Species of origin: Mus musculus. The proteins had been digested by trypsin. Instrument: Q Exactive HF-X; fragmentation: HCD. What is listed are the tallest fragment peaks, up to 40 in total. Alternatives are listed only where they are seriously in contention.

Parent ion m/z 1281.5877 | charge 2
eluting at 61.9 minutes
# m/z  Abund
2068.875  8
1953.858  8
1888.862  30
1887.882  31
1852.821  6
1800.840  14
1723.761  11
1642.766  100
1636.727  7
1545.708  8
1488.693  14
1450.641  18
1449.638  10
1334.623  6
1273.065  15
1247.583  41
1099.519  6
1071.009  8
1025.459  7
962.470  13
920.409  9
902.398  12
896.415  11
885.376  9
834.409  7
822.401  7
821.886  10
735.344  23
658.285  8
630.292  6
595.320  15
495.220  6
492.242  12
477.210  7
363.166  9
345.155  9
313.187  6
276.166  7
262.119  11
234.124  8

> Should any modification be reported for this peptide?
None to report.

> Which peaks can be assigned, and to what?
276.166 (y2+), 492.242 (y4+), 658.285 (b7-NH3+), 735.344 (y6+), 821.886 (y17++), 834.409 (y7+), 902.398 (b10-H2O+), 920.409 (b10+), 962.470 (y9+), 1071.009 (y23++), 1099.519 (y24++), 1247.583 (y12+), 1273.065 (prec-NH3++), 1334.623 (y13+), 1488.693 (y15+), 1545.708 (y16+), 1642.766 (y17+), 1800.840 (y19+), 1887.882 (y20+)

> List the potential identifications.
YSNGPGVSGTPGPGSPGMGAVGWSETR
Estimated confidence: 0.99

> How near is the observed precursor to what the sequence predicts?
Error in ppm: +0.1 (calculated m/z 1281.5875).